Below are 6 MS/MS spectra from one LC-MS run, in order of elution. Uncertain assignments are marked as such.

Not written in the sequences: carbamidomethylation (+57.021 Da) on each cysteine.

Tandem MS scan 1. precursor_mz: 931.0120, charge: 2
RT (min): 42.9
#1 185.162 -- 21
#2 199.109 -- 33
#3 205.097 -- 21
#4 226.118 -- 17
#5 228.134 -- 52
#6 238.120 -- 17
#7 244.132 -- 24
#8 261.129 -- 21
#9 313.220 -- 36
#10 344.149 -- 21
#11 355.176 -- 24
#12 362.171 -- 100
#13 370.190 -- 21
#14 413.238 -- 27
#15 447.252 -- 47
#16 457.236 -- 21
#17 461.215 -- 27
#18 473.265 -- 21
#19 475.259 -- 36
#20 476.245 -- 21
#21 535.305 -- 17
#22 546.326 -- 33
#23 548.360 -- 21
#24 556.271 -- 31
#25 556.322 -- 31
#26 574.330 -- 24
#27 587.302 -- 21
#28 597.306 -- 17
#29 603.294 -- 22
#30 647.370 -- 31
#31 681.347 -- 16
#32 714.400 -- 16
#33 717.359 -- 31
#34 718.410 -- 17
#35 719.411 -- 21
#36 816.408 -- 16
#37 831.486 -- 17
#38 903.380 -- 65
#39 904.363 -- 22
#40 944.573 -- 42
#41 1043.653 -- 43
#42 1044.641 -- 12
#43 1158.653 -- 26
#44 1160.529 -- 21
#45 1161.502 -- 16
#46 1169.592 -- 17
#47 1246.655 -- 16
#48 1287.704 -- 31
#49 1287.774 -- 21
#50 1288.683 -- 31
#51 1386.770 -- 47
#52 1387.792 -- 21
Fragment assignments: 546.326 (y5) | 647.370 (y6 +T) | 718.410 (y7 +A) | 831.486 (y8 +I) | 944.573 (y9 +I) | 1043.653 (y10 +V) | 1158.653 (y11 +D) | 1287.704 (y12 +E) | 1386.770 (y13 +V) | 199.109 (b2 +TP) | 362.171 (b3 +Y) | 475.259 (b4 +L) | 574.330 (b5 +V) | 244.132 (y2-NH3) | 457.236 (b4-H2O) | 556.322 (b5-H2O)
Interpretation: TPYLVEDVIIATTLANK
Conf.: almost certain, 99%
Lower-ranked matches: none found
Calculated monoisotopic mass: 1860.0244 Da; Backbone bonds with an ion: 11 of 16; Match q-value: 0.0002; Order taken from the database: T1-P2, T13-K17

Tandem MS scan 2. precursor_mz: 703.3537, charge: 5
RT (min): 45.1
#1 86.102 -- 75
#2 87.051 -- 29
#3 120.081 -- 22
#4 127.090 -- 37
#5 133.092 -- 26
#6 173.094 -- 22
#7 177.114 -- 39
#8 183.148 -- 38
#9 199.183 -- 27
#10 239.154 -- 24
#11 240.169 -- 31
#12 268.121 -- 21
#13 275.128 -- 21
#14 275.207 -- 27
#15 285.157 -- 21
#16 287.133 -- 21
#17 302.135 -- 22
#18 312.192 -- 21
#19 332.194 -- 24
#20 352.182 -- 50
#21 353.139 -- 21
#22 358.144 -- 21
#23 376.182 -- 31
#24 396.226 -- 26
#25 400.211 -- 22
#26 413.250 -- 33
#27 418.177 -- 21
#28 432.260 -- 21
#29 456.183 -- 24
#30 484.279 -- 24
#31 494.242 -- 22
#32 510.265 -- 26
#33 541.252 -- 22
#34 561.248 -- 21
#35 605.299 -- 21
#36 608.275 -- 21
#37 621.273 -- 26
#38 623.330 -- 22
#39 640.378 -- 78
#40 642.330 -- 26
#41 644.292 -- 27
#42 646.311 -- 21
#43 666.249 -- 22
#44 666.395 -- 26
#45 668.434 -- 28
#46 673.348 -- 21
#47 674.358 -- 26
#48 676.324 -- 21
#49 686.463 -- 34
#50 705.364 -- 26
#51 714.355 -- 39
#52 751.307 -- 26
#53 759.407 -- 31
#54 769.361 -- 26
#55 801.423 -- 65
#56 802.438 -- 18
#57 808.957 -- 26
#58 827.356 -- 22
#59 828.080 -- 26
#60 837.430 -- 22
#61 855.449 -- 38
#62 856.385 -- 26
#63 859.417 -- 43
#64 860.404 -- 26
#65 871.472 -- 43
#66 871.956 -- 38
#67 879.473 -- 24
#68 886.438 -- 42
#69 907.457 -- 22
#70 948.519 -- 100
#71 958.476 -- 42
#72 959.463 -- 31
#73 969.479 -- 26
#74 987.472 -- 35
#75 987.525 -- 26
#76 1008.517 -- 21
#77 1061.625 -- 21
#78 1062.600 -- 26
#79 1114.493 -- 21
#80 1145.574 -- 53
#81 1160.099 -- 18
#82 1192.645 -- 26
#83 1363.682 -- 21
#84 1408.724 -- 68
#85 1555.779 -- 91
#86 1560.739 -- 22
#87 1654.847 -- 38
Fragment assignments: 275.207 (y2 +KK) | 948.519 (y7) | 1061.625 (y8 +L) | 1192.645 (y9 +M) | 1408.724 (y11 +SE) | 1555.779 (y12 +F) | 1654.847 (y13 +V) | 705.364 (y18^3+) | 958.476 (y25^3+) | 413.250 (b4) | 640.378 (b6 +LN) | 886.438 (b8 +MD) | 494.242 (b9^2+ +T) | 239.154 (b2-H2O) | 120.081 (b2-H2O^2+) | 396.226 (b4-NH3) | 969.479 (b9-H2O) | 285.157 (internal-QGV) | 302.135 (internal-TAE) | 312.192 (internal-TPL) | 484.279 (internal-PLTTA)
Interpretation: KQGVLNMDTPLTTAETASVFSEMLFFEHLKK
Conf.: highly likely, 90%
Lower-ranked matches: none found
Calculated monoisotopic mass: 3511.7731 Da; Backbone bonds with an ion: 12 of 30; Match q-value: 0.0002; Order taken from the database: K1-V4, L5-N6, M7-D8, P10-T13, A14-S18, S21-E22, F25-L29

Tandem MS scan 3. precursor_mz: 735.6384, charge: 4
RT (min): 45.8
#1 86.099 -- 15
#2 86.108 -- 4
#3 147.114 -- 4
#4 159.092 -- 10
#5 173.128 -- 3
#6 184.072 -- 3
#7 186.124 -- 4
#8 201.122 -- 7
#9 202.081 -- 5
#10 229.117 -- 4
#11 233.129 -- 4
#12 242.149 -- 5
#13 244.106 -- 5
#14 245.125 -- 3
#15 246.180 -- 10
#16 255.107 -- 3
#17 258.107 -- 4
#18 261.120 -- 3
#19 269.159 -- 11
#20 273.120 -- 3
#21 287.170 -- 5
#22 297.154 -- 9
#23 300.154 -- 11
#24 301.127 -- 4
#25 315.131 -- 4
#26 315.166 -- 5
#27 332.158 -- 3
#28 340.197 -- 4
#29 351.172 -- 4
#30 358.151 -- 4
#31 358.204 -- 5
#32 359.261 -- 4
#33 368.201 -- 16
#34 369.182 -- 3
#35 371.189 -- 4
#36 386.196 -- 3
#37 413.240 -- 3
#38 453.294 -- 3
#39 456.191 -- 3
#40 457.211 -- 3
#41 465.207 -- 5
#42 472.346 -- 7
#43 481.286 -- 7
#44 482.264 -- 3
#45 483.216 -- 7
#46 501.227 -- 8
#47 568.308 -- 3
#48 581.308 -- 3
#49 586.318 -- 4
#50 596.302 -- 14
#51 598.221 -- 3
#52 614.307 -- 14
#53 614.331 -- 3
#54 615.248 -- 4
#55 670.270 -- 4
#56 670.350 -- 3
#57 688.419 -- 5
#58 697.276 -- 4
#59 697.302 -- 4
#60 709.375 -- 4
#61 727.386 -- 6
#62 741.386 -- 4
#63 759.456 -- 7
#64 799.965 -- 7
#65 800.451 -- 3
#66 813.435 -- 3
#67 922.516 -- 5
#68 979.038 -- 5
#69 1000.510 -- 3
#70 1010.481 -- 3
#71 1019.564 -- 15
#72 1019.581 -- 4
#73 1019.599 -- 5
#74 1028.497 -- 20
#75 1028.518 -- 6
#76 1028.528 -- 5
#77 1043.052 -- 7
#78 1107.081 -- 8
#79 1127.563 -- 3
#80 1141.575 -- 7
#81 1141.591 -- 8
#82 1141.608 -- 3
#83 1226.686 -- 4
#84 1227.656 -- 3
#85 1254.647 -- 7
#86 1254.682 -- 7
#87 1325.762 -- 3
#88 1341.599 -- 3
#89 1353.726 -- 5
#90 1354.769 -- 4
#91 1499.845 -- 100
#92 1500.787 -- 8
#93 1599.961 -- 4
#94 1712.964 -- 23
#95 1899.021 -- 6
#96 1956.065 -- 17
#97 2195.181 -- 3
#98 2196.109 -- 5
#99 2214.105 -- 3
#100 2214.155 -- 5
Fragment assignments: 147.114 (y1 +K) | 246.180 (y2 +V) | 359.261 (y3 +L) | 472.346 (y4 +L) | 688.419 (y6 +SE) | 759.456 (y7 +A) | 922.516 (y8 +Y) | 1019.581 (y9 +P) | 1499.845 (y13) | 799.965 (y14^2+ +V) | 1712.964 (y15 +N) | 1899.021 (y16 +W) | 1956.065 (y17 +G) | 1043.052 (y18^2+ +E) | 1107.081 (y19^2+ +Q) | 202.081 (b3 +GGS) | 315.166 (b4 +I) | 386.196 (b5 +A) | 501.227 (b6 +D) | 614.307 (b7 +I) | 727.386 (b8 +I) | 2195.181 (y19-H2O) | 2196.109 (y19-NH3) | 184.072 (b3-H2O) | 297.154 (b4-H2O) | 483.216 (b6-H2O) | 596.302 (b7-H2O) | 709.375 (b8-H2O) | 1000.510 (b19-H2O^2+) | 287.170 (a4) | 358.204 (a5) | 586.318 (a7) | 173.128 (internal-SI-CO) | 201.122 (internal-SI) | 229.117 (internal-DI) | 233.129 (internal-PY-CO) | 242.149 (internal-IQ) | 244.106 (internal-GW) | 258.107 (internal-QE) | 261.120 (internal-PY) | 300.154 (internal-IAD) | 301.127 (internal-WN) | 332.158 (internal-PYA) | 358.151 (internal-GWN) | 368.201 (internal-PNR) | 371.189 (internal-IQE) | 481.286 (internal-PNRI) | 86.099 (imm L/I) | 159.092 (imm W)
Interpretation: GGSIADIIQEGWNVPNRIPYASELLVK
Conf.: almost certain, 99%
Lower-ranked matches: none found
Calculated monoisotopic mass: 2938.5553 Da; Backbone bonds with an ion: 20 of 26; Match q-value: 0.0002; Protein's organism: Helicobacter pylori; Order taken from the database: G1-S3, P15-I18, S22-E23

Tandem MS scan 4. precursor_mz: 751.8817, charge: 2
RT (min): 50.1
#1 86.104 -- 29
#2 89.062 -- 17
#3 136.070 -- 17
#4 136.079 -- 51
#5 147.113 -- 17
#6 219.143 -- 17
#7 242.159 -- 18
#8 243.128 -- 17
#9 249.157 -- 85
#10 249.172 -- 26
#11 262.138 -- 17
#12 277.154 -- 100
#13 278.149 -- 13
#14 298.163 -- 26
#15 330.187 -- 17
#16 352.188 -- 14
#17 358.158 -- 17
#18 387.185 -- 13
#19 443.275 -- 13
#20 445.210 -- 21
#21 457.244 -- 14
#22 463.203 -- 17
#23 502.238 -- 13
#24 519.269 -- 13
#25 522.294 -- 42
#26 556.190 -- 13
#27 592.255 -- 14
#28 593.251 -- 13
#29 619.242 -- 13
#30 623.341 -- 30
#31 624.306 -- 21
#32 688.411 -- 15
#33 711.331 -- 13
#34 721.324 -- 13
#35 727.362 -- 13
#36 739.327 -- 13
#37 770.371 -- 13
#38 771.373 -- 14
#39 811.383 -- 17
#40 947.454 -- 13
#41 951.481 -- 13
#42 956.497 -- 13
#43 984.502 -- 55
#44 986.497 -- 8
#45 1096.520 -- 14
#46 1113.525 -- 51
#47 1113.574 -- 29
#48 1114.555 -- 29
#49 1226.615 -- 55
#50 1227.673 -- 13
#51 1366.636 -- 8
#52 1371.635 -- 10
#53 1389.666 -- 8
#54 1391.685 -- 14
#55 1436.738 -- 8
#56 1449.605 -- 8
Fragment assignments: 147.113 (y1 +K) | 262.138 (y2 +D) | 522.294 (y4 +FL) | 623.341 (y5 +T) | 984.502 (y8 +DVF) | 1113.525 (y9 +E) | 1226.615 (y10 +I) | 277.154 (b2 +IY) | 1096.520 (y9-NH3) | 249.157 (a2) | 358.158 (internal-IED)
Interpretation: IYIEDVFTFLDK
Conf.: almost certain, 99%
Lower-ranked matches: none found
Calculated monoisotopic mass: 1501.7704 Da; Backbone bonds with an ion: 7 of 11; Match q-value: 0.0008; Order taken from the database: I1-Y2, D5-F7, F9-L10

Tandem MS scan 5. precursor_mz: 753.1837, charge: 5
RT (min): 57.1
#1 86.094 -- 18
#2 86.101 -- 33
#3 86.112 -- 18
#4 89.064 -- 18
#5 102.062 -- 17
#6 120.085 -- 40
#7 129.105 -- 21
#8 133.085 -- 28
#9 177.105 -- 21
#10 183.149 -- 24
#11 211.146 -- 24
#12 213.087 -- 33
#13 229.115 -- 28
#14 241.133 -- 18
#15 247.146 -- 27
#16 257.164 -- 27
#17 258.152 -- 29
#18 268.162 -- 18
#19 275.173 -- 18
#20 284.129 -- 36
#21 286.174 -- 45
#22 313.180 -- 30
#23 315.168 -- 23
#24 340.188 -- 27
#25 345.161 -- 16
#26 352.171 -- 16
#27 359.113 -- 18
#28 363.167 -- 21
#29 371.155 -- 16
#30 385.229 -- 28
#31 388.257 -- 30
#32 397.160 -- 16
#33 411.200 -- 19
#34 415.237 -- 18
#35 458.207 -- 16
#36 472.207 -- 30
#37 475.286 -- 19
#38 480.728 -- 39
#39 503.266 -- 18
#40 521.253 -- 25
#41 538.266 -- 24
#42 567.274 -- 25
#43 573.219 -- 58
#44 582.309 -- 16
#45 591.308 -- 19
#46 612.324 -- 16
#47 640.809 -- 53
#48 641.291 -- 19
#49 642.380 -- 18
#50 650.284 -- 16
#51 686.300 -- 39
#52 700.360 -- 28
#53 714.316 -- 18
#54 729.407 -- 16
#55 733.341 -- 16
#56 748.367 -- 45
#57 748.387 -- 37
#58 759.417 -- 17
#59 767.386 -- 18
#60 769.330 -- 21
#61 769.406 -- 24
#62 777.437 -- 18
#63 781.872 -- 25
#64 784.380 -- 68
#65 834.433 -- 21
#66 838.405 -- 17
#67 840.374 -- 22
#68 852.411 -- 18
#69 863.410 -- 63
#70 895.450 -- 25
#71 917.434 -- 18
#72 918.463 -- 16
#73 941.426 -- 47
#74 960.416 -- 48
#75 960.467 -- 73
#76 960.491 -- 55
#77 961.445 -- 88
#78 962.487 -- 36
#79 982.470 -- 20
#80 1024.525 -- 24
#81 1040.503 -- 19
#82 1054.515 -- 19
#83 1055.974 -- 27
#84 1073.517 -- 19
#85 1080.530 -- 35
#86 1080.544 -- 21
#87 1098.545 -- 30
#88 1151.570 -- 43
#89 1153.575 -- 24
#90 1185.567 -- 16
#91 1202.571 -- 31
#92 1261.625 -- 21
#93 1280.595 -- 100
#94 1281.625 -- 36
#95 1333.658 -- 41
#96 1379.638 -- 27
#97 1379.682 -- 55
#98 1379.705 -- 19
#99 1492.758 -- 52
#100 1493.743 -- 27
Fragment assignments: 275.173 (y2 +QK) | 388.257 (y3 +I) | 748.387 (y7) | 863.410 (y8 +D) | 960.467 (y9 +P) | 480.728 (y9^2+) | 286.174 (b3 +VSV) | 1098.545 (b10) | 1054.515 (y19-NH3^2+) | 268.162 (b3-H2O) | 729.407 (b7-H2O) | 1080.544 (b10-H2O) | 86.094 (imm L/I)
Interpretation: VSVVFQSFGFVPIETPHLEYAEVLLPDASSDIQK
Conf.: about even, 60%
Lower-ranked matches: none found

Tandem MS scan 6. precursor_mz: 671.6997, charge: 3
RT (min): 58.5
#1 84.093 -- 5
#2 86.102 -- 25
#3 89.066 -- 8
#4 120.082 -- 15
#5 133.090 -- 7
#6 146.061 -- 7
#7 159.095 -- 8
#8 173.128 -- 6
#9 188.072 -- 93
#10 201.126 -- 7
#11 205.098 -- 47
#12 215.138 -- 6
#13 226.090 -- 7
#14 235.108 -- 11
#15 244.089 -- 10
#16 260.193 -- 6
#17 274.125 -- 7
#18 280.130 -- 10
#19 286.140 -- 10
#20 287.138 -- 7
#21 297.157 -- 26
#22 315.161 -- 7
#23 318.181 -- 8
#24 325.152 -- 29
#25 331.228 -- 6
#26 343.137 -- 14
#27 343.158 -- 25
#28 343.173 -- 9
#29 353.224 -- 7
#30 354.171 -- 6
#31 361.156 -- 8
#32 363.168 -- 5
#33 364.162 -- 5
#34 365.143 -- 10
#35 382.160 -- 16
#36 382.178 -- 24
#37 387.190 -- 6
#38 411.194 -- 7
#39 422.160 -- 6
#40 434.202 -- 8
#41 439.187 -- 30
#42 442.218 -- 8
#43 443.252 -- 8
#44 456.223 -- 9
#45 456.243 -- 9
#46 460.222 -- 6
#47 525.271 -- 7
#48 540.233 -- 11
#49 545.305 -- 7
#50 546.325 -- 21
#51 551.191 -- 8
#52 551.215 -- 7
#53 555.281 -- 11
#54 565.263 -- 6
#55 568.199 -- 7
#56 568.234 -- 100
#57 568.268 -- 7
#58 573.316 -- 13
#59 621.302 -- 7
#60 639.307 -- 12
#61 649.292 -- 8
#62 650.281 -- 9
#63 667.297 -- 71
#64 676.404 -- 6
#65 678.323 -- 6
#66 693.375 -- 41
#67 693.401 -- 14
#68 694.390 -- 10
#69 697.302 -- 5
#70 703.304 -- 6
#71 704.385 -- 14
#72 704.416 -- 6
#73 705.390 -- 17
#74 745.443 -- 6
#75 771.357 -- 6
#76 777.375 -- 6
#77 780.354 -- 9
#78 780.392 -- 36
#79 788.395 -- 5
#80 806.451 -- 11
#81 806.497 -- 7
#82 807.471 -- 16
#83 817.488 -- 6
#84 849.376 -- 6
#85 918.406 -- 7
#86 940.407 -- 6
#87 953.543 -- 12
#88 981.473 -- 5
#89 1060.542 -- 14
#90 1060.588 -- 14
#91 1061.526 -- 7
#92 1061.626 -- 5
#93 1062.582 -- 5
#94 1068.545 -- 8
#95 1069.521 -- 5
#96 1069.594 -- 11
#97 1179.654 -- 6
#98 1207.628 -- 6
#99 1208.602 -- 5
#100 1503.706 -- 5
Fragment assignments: 260.193 (y2 +LK) | 331.228 (y3 +A) | 546.325 (y5 +SQ) | 693.401 (y6 +F) | 953.543 (y8 +FL) | 704.385 (b6) | 817.488 (b7 +L) | 1060.588 (b9 +QD) | 1207.628 (b10 +F) | 676.404 (a6) | 120.082 (imm F)
Interpretation: KVFDTLLQDFLFSQALK
Conf.: highly likely, 90%
Lower-ranked matches: none found
Calculated monoisotopic mass: 2012.0983 Da; Backbone bonds with an ion: 8 of 16; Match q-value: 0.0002; Protein's organism: Helicobacter pylori; Order taken from the database: K1-L6, Q8-D9, S13-Q14, L16-K17

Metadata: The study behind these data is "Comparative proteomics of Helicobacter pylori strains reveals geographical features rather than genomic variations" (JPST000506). Conditions of this sample: organism: Helicobacter pylori. Protein digestion was performed with trypsin.